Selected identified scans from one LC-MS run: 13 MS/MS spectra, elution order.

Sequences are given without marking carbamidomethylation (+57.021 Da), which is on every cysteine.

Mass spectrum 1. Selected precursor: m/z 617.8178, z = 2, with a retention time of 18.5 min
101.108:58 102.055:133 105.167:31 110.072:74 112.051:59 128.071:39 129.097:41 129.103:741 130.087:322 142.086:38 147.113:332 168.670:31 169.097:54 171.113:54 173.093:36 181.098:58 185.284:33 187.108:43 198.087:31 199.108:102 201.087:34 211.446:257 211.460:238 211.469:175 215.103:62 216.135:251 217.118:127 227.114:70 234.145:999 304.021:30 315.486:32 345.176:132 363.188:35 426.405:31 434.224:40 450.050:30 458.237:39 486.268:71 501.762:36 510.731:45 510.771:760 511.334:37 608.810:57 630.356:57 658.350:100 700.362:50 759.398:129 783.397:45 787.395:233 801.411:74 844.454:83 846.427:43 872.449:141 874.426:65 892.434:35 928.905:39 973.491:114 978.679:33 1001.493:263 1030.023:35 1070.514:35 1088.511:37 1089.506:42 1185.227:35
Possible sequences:
1. VDSRLETAESK - confident, 99%
Molecular formula: C50H87N15O21
Precursor neutral mass: 1233.621 Da
Order not shown by the fragments: V1-D2, S3-R4, L5-E6
Peak annotations: 101.11 -> Imm-K | 102.06 -> Imm-E | 129.10 -> y1-H2O | 130.09 -> y1-NH3 | 147.11 -> y1 | 173.09 -> internal TA | 187.11 -> a2 | 201.09 -> internal AE | 215.10 -> b2 | 216.14 -> y2-H2O | 217.12 -> y2-NH3 | 234.15 -> y2 | 345.18 -> y3-H2O | 363.19 -> y3 | 434.22 -> y4 | 458.24 -> b4 | 486.27 -> internal SRLE | 501.76 -> y9-H2O 2+ | 510.77 -> y9 2+ | 608.81 -> parent-H2O 2+ | 700.36 -> b6 | 783.40 -> b7-H2O | 801.41 -> b7 | 844.45 -> a8 | 872.45 -> b8 | 973.49 -> a9 | 1001.49 -> b9 | 1070.51 -> b10-H2O

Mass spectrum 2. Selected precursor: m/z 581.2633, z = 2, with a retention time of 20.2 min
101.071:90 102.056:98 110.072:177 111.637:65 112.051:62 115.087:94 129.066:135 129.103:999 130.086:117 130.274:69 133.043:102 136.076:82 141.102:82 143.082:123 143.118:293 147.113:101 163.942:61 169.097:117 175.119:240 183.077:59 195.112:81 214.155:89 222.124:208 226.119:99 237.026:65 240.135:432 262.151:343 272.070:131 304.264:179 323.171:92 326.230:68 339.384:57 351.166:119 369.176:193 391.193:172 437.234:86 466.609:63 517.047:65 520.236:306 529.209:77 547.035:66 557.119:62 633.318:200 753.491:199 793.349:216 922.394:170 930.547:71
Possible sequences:
1. [Gln->pyro-Glu]-QKECLEESR - confident, 99%
Molecular formula: C46H76N14O19S
Precursor neutral mass: 1160.512 Da
Order not shown by the fragments: Q1-K2
Peak annotations: 101.07 -> Imm-Q | 102.06 -> Imm-E | 133.04 -> Imm-C(cam) | 175.12 -> y1 | 222.12 -> b2-H2O | 240.14 -> b2 | 262.15 -> y2 | 351.17 -> b3-H2O | 369.18 -> b3 | 391.19 -> y3 | 520.24 -> y4 | 529.21 -> b4 | 633.32 -> y5 | 793.35 -> y6 | 922.39 -> y7

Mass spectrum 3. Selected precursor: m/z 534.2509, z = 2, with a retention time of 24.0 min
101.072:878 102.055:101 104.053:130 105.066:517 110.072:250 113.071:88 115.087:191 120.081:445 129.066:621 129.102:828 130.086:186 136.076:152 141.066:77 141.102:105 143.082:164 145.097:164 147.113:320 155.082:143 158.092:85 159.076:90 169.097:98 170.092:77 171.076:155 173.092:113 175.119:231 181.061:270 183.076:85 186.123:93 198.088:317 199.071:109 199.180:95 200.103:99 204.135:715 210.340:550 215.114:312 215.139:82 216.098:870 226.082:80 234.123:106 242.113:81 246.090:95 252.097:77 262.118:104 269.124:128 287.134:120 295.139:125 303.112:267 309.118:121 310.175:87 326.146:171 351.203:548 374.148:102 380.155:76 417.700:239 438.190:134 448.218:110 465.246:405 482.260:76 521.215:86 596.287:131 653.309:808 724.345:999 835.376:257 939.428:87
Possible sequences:
1. GASQAGMNFGK - confident, 99%
Molecular formula: C44H70N14O15S
Precursor neutral mass: 1066.487 Da
Order not shown by the fragments: G1-A2
Peak annotations: 101.07 -> a2 | 104.05 -> Imm-M | 120.08 -> Imm-F | 129.07 -> b2 | 129.10 -> y1-H2O | 130.09 -> y1-NH3 | 141.07 -> internal AS-H2O | 147.11 -> y1 | 159.08 -> internal AS | 186.12 -> y2-H2O | 198.09 -> b3-H2O | 200.10 -> internal QA | 204.14 -> y2 | 216.10 -> b3 | 234.12 -> internal NF-CO | 246.09 -> internal MN | 262.12 -> internal NF | 269.12 -> internal ASQ-H2O | 287.13 -> internal ASQ | 303.11 -> internal GMN | 326.15 -> b4-H2O | 351.20 -> y3 | 374.15 -> internal AGMN | 448.22 -> y4-NH3 | 465.25 -> y4 | 596.29 -> y5 | 653.31 -> y6 | 724.35 -> y7 | 835.38 -> y8-NH3 | 939.43 -> y9

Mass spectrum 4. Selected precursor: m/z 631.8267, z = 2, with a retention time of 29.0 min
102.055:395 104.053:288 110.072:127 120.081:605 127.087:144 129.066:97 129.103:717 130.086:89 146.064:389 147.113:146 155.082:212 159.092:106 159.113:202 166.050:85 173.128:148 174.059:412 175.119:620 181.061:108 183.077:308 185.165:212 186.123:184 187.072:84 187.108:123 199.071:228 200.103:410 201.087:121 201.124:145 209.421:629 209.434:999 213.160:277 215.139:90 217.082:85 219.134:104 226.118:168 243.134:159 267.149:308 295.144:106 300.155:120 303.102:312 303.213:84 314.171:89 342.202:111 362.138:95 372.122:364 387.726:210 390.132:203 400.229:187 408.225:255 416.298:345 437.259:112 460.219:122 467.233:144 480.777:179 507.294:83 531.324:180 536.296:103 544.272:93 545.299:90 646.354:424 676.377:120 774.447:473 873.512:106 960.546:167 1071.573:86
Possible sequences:
1. [Acetyl]-MESVKDDLKR - confident, 99%
Molecular formula: C52H91N15O19S
Precursor neutral mass: 1261.639 Da
Order not shown by the fragments: none
Peak annotations: 102.06 -> Imm-E | 104.05 -> Imm-M | 146.06 -> a1 | 174.06 -> b1 | 175.12 -> y1 | 303.10 -> b2 | 303.21 -> y2 | 362.14 -> a3 | 372.12 -> b3-H2O | 387.73 -> y6 2+ | 390.13 -> b3 | 416.30 -> y3 | 437.26 -> y7 2+ | 480.78 -> y8 2+ | 531.32 -> y4 | 536.30 -> y9-H2O 2+ | 545.30 -> y9 2+ | 646.35 -> y5 | 774.45 -> y6 | 873.51 -> y7 | 960.55 -> y8 | 1071.57 -> y9-H2O

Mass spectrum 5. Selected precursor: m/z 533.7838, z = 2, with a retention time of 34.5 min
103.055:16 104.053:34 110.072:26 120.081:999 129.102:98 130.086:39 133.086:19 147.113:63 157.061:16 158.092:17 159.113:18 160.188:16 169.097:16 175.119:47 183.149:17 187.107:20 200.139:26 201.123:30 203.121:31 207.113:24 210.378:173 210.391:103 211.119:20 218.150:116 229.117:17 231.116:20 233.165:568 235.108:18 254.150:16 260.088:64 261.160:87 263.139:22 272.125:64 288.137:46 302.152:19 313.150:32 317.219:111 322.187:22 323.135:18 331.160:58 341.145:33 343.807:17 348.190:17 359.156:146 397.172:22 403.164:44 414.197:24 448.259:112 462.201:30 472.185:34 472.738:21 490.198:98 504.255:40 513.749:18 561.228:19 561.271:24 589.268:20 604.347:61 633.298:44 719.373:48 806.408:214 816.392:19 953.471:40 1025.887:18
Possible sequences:
1. LFSDGVMVAK - confident, 99%
Molecular formula: C48H79N11O14S
Precursor neutral mass: 1065.553 Da
Order not shown by the fragments: G5-V6
Peak annotations: 104.05 -> Imm-M | 120.08 -> Imm-F | 129.10 -> y1-H2O | 130.09 -> y1-NH3 | 147.11 -> y1 | 200.14 -> y2-H2O | 201.12 -> y2-NH3 | 203.12 -> internal VM-CO | 207.11 -> internal FS-CO | 218.15 -> y2 | 231.12 -> internal VM | 233.17 -> a2 | 235.11 -> internal FS | 260.09 -> internal SDG | 261.16 -> b2 | 272.13 -> internal DGV | 288.14 -> internal GVM | 302.15 -> internal MVA | 317.22 -> y3 | 348.19 -> b3 | 359.16 -> internal SDGV | 403.16 -> internal DGVM | 448.26 -> y4 | 604.35 -> y6 | 719.37 -> y7 | 806.41 -> y8 | 953.47 -> y9

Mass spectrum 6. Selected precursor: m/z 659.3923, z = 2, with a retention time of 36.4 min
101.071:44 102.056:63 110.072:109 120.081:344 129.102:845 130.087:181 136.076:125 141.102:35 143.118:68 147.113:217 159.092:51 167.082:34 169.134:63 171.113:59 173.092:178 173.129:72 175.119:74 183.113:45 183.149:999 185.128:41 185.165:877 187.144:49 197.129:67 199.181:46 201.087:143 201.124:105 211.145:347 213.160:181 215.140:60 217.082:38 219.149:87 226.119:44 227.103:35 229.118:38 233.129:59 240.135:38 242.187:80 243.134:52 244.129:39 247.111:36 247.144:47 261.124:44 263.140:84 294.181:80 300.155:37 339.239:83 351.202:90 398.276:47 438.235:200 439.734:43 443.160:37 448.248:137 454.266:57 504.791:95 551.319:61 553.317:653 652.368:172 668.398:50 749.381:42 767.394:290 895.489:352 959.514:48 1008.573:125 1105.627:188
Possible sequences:
1. LVPLKDTISGFK - confident, 99%
Molecular formula: C62H104N14O17
Precursor neutral mass: 1316.770 Da
Order not shown by the fragments: L1-V2
Peak annotations: 120.08 -> Imm-F | 129.10 -> y1-H2O | 130.09 -> y1-NH3 | 147.11 -> y1 | 169.13 -> internal VP-CO | 173.13 -> internal IS-CO | 183.11 -> internal IS-H2O | 183.15 -> internal PL-CO | 185.17 -> a2 | 187.14 -> internal TI-CO | 197.13 -> internal VP | 201.12 -> internal IS | 211.15 -> internal PL | 213.16 -> b2 | 215.14 -> internal TI | 217.08 -> internal DT | 242.19 -> internal LK | 244.13 -> internal KD | 294.18 -> y2 | 339.24 -> internal PLK | 351.20 -> y3 | 438.24 -> y4 | 439.73 -> y8-NH3 2+ | 448.25 -> y8 2+ | 454.27 -> internal PLKD | 504.79 -> y9 2+ | 551.32 -> y5 | 553.32 -> y10 2+ | 652.37 -> y6 | 668.40 -> internal PLKDTI | 749.38 -> y7-H2O | 767.39 -> y7 | 895.49 -> y8 | 1008.57 -> y9 | 1105.63 -> y10

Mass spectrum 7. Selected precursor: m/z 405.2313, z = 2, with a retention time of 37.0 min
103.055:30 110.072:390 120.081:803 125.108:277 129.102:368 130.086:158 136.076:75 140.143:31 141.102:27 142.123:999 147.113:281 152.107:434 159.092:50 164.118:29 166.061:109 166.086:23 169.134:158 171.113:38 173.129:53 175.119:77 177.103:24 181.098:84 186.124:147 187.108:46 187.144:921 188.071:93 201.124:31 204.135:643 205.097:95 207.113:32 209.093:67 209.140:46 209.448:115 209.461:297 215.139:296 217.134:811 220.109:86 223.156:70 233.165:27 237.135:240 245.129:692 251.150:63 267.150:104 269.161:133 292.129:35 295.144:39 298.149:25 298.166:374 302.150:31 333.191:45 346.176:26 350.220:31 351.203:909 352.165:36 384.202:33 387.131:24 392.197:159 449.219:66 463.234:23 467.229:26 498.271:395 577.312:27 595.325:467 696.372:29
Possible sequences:
1. LTPFFGK - confident, 99%
Molecular formula: C41H60N8O9
Precursor neutral mass: 808.448 Da
Order not shown by the fragments: none
Peak annotations: 120.08 -> Imm-F | 129.10 -> y1-H2O | 130.09 -> y1-NH3 | 147.11 -> y1 | 177.10 -> internal FG-CO | 186.12 -> y2-H2O | 187.11 -> y2-NH3 | 187.14 -> a2 | 204.14 -> y2 | 205.10 -> internal FG | 215.14 -> b2 | 217.13 -> internal PF-CO | 245.13 -> internal PF | 267.15 -> internal FF-CO | 295.14 -> internal FF | 298.17 -> y5 2+ | 333.19 -> y3-H2O | 346.18 -> internal TPF | 351.20 -> y3 | 352.17 -> internal FFG | 392.20 -> internal PFF | 449.22 -> internal PFFG | 498.27 -> y4 | 595.33 -> y5 | 696.37 -> y6

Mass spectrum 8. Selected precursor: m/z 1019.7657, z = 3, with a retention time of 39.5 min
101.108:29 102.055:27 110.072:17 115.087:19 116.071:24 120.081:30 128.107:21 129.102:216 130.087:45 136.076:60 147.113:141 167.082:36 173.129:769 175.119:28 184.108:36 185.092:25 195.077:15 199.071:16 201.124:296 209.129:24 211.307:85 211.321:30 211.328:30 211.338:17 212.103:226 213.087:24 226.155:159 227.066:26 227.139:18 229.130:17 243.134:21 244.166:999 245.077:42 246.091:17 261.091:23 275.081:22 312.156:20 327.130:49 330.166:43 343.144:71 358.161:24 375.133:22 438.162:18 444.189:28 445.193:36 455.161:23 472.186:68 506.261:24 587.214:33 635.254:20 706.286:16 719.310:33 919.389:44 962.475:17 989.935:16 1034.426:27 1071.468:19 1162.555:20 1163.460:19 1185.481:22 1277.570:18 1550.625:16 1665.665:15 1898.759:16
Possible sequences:
1. SLEDPNMEYANCNLEDAEANRDFDPK - probable, 90%
Molecular formula: C126H189N35O50S2
Precursor neutral mass: 3056.275 Da
Order not shown by the fragments: S1-L2, P5-E8, A10-E15, A17-E18, A19-D22, F23-D24
Peak annotations: 101.11 -> Imm-K | 102.06 -> Imm-E | 120.08 -> Imm-F | 129.10 -> y1-H2O | 130.09 -> y1-NH3 | 136.08 -> Imm-Y | 147.11 -> y1 | 173.13 -> a2 | 184.11 -> internal PN-CO | 185.09 -> internal DP-CO | 201.12 -> b2 | 212.10 -> internal PN | 213.09 -> internal DP | 226.16 -> y2-H2O | 227.07 -> internal ED-H2O | 227.14 -> y2-NH3 | 243.13 -> internal LE | 244.17 -> y2 | 245.08 -> internal ED | 246.09 -> internal NM | 261.09 -> internal ME | 275.08 -> internal NC | 312.16 -> b3-H2O | 327.13 -> internal DPN | 330.17 -> b3 | 343.14 -> internal PNM | 358.16 -> internal LED | 375.13 -> internal NME | 445.19 -> b4 | 472.19 -> internal PNME | 506.26 -> y4 | 635.25 -> internal PNMEY | 706.29 -> internal PNMEYA | 962.48 -> y8 | 989.94 -> y17 2+ | 1071.47 -> y18 2+ | 1162.56 -> y10 | 1277.57 -> y11

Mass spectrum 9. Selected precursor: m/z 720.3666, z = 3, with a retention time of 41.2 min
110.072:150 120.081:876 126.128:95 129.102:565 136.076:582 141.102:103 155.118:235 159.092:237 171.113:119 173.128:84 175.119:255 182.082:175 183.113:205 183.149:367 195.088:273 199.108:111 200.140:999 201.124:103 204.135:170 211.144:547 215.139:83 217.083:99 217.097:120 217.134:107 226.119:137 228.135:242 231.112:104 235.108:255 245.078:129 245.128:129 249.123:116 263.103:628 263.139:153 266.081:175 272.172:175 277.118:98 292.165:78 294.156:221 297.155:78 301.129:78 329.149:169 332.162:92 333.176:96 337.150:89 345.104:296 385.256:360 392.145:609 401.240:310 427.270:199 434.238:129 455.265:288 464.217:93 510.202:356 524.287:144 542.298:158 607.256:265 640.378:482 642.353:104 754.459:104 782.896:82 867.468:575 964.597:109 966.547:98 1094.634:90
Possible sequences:
1. NLTDGTWNYKVPQAADIPR - probable, 90%
Molecular formula: C96H147N27O30
Precursor neutral mass: 2158.078 Da
Order not shown by the fragments: N1-L2, T3-Y9, P12-Q13, A14-D16
Peak annotations: 136.08 -> Imm-Y | 159.09 -> Imm-W | 175.12 -> y1 | 200.14 -> a2 | 228.14 -> b2 | 272.17 -> y2 | 297.16 -> internal PQA | 385.26 -> y3 | 434.24 -> y8 2+ | 642.35 -> y6 | 867.47 -> y8 | 966.55 -> y9 | 1094.63 -> y10

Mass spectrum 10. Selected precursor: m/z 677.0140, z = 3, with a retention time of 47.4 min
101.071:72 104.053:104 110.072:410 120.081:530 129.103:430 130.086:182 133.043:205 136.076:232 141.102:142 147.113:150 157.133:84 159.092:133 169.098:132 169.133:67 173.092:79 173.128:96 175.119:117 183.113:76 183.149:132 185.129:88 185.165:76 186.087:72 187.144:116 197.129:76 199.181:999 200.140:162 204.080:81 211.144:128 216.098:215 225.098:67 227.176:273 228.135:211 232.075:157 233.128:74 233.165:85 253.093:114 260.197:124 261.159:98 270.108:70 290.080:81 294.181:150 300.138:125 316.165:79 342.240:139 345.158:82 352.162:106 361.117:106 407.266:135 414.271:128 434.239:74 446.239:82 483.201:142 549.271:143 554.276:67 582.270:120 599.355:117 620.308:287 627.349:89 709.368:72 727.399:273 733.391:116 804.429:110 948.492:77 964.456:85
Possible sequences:
1. LIMVDHVASVCAIACELK - confident, 99%
Molecular formula: C87H149N23O26S3
Precursor neutral mass: 2028.020 Da
Order not shown by the fragments: M3-H6, V7-V10, C15-E16
Peak annotations: 104.05 -> Imm-M | 110.07 -> Imm-H | 129.10 -> y1-H2O | 130.09 -> y1-NH3 | 133.04 -> Imm-C(cam) | 147.11 -> y1 | 199.18 -> a2 | 227.18 -> b2 | 260.20 -> y2 | 345.16 -> internal CAI | 352.16 -> internal VDH | 361.12 -> internal ACE | 483.20 -> internal MVDH | 549.27 -> y4 | 620.31 -> y5 | 709.37 -> b6 | 733.39 -> y6 | 804.43 -> y7 | 948.49 -> b9-H2O | 964.46 -> y8

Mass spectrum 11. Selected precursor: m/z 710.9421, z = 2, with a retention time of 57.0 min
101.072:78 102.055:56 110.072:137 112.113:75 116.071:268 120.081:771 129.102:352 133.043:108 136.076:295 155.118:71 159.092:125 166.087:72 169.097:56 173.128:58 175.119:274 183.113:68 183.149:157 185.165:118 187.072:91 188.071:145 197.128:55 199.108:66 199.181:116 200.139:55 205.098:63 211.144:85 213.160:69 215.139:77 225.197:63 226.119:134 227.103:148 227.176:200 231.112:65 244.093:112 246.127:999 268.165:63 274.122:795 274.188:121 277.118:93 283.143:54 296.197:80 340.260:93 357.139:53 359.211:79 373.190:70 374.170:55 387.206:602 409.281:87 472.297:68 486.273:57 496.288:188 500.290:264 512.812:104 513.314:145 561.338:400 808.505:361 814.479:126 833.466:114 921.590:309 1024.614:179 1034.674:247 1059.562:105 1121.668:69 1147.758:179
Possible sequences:
1. CIILLVPVPQLR - confident, 99%
Molecular formula: C66H117N17O15S
Precursor neutral mass: 1419.870 Da
Order not shown by the fragments: C1-I2, V6-V8, P9-L11
Peak annotations: 101.07 -> Imm-Q | 133.04 -> a1 | 175.12 -> y1 | 185.17 -> internal LV-CO | 197.13 -> internal VP | 199.18 -> internal II-CO | 213.16 -> internal LV | 226.12 -> internal PQ | 227.18 -> internal II | 246.13 -> a2 | 274.12 -> b2 | 296.20 -> internal VPV | 340.26 -> internal IIL | 359.21 -> a3 | 387.21 -> b3 | 409.28 -> internal LVPV | 472.30 -> a4 | 496.29 -> y4-NH3 | 500.29 -> b4 | 513.31 -> y4 | 808.51 -> y7 | 921.59 -> y8 | 1034.67 -> y9 | 1147.76 -> y10

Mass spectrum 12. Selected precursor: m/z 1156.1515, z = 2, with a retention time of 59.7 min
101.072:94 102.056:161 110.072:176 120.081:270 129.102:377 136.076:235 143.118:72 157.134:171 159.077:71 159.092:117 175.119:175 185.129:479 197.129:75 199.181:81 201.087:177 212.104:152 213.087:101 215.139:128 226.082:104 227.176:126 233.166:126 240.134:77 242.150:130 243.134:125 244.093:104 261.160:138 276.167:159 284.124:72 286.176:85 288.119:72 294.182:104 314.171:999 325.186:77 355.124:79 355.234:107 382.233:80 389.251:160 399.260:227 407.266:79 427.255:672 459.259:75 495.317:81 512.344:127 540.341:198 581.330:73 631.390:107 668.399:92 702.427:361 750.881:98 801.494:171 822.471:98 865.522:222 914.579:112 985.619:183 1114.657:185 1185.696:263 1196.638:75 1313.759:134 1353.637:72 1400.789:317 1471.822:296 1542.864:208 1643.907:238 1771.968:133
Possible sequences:
1. LAELLQTAASQAEALVANKITR - confident, 99%
Molecular formula: C100H175N29O33
Precursor neutral mass: 2310.288 Da
Order not shown by the fragments: L1-A2, N18-K19
Peak annotations: 101.07 -> Imm-Q | 102.06 -> Imm-E | 157.13 -> a2 | 159.08 -> internal AS | 175.12 -> y1 | 185.13 -> b2 | 197.13 -> internal IT-H2O | 199.18 -> internal LL-CO | 201.09 -> internal AE | 215.14 -> internal IT | 227.18 -> internal LL | 242.15 -> internal LQ | 243.13 -> internal EL | 276.17 -> y2 | 286.18 -> a3 | 314.17 -> b3 | 355.23 -> internal LLQ | 389.25 -> y3 | 399.26 -> a4 | 427.26 -> b4 | 512.34 -> a5 | 540.34 -> b5 | 631.39 -> y5 | 668.40 -> b6 | 702.43 -> y6 | 801.49 -> y7 | 914.58 -> y8 | 985.62 -> y9 | 1114.66 -> y10 | 1185.70 -> y11 | 1313.76 -> y12 | 1400.79 -> y13 | 1471.82 -> y14 | 1542.86 -> y15 | 1643.91 -> y16 | 1771.97 -> y17

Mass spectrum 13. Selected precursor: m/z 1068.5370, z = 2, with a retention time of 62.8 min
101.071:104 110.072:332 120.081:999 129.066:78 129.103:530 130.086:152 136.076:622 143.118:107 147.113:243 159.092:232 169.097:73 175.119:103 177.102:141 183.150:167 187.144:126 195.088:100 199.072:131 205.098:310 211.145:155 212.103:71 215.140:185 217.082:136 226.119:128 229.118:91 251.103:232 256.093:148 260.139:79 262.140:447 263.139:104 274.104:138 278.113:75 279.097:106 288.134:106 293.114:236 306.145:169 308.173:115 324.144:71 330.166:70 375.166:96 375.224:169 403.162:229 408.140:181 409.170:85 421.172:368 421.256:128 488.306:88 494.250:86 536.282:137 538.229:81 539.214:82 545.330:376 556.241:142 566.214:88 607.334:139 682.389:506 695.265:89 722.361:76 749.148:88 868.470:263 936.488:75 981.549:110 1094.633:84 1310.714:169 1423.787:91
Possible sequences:
1. FGTDYELTDLLWHGLIDK - confident, 99%
Molecular formula: C100H146N22O30
Precursor neutral mass: 2135.059 Da
Order not shown by the fragments: F1-G2, Y5-E6, T8-D9
Peak annotations: 110.07 -> Imm-H | 120.08 -> Imm-F | 129.10 -> y1-H2O | 130.09 -> y1-NH3 | 136.08 -> Imm-Y | 147.11 -> y1 | 159.09 -> Imm-W | 177.10 -> a2 | 187.14 -> internal LT-CO | 195.09 -> internal HG | 199.07 -> internal TD-H2O | 205.10 -> b2 | 215.14 -> internal LT | 217.08 -> internal TD | 229.12 -> internal DL | 251.10 -> internal DY-CO | 256.09 -> internal GTD-H2O | 262.14 -> y2 | 274.10 -> internal GTD | 279.10 -> internal DY | 288.13 -> b3-H2O | 293.11 -> internal YE | 306.15 -> b3 | 308.17 -> internal HGL | 324.14 -> internal WH | 330.17 -> internal LTD | 375.22 -> y3 | 403.16 -> b4-H2O | 408.14 -> internal DYE | 421.17 -> b4 | 421.26 -> internal HGLI | 488.31 -> y4 | 494.25 -> internal LWHG | 545.33 -> y5 | 682.39 -> y6 | 695.27 -> b6-H2O | 868.47 -> y7 | 981.55 -> y8 | 1094.63 -> y9 | 1310.71 -> y11 | 1423.79 -> y12

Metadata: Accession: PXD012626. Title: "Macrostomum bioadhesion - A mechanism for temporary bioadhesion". Species: Macrostomum lignano. Conditions of this sample: strain: DV1. Digestion: trypsin. Spectra from Q Exactive, fragmentation method HCD.